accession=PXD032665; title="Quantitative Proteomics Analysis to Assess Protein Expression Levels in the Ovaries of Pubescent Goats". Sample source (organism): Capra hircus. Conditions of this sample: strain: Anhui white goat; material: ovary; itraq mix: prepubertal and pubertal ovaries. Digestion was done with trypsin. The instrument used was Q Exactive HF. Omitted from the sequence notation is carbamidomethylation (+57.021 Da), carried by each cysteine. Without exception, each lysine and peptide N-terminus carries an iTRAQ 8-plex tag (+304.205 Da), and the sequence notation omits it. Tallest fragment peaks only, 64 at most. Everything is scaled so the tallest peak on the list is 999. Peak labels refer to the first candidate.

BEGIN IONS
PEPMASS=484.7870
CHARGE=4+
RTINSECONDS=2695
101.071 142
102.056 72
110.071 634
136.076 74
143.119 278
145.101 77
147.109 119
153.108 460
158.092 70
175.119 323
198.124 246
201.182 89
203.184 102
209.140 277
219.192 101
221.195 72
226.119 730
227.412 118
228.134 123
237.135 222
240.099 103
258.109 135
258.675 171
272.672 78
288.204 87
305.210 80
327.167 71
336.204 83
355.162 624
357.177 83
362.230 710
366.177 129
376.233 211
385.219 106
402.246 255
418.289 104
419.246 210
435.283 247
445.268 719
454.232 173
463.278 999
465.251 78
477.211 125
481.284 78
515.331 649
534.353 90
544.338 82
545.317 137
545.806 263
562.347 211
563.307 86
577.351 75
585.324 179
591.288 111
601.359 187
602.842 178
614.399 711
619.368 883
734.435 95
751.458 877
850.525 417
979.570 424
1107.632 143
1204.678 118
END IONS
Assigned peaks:
  101.071 immonium Q
  102.056 immonium E
  110.071 immonium H
  158.092 y1-NH3
  175.119 y1
  198.124 internal PQ-CO
  209.140 internal VH-CO
  226.119 internal PQ
  228.134 internal LN
  237.135 internal VH
  240.099 internal QE-H2O
  258.109 internal QE
  288.204 y2
  336.204 internal VHV
  355.162 internal PQE
  357.177 internal QEV
  362.230 b1
  366.177 internal EVH
  376.233 y6++
  385.219 y3-NH3
  402.246 y3
  435.283 a2
  445.268 b2-H2O
  454.232 internal PQEV
  463.278 b2
  481.284 y8-H2O++
  515.331 y4
  534.353 a3
  544.338 b3-H2O
  545.317 y9-H2O++
  545.806 y9-NH3++
  562.347 b3
  591.288 internal PQEVH
  601.359 b4-H2O
  602.842 y10++
  614.399 y5
  619.368 b4
  734.435 y6-NH3
  751.458 y6
  850.525 y7
  979.570 y8
  1107.632 y9
  1204.678 y10
Matches:
  GTVGLPQEVHVLNLR (99%)
Calculated mass: 1935.1208 Da
Mass error: -1.0 ppm
Matched intensity: 83%
Observed mass: 1935.119 Da
Order taken from the database: none